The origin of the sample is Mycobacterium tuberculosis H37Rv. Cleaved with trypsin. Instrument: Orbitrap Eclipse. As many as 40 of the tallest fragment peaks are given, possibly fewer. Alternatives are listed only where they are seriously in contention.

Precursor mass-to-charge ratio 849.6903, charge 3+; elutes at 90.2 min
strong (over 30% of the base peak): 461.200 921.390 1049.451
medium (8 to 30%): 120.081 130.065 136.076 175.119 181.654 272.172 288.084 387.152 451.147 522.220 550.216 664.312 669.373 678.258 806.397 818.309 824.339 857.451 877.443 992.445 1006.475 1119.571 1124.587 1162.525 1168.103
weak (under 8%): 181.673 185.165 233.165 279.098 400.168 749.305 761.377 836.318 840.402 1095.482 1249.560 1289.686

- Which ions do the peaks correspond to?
  175.12 is y1 +R | 664.31 is y5 | 824.34 is y6 +C(cam) | 921.39 is y7 +P | 461.20 is y7 2+ | 1049.45 is y9 +GA | 1162.53 is y10 +L | 1249.56 is y11 +S | 279.10 is b2 +YD | 451.15 is b4 +GD | 550.22 is b5 +V | 522.22 is a5 | 288.08 is int DGD | 387.15 is int DGDV | 400.17 is int PGMN | 678.26 is int PGMNYD | 136.08 is imm. Y

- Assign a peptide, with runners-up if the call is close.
  YDGDVPGMNYDASLGAPC(cam)SSWER (0.99)

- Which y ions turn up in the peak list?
  y1, y5, y6, y7, y9, y10 and y11.

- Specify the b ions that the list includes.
  b2, b4 and b5.

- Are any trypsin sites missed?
  The peptide contains none.

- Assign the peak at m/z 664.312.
  For m/z 664.312, the assignment is y5: the last 5 residues (SSWER), charge 1+.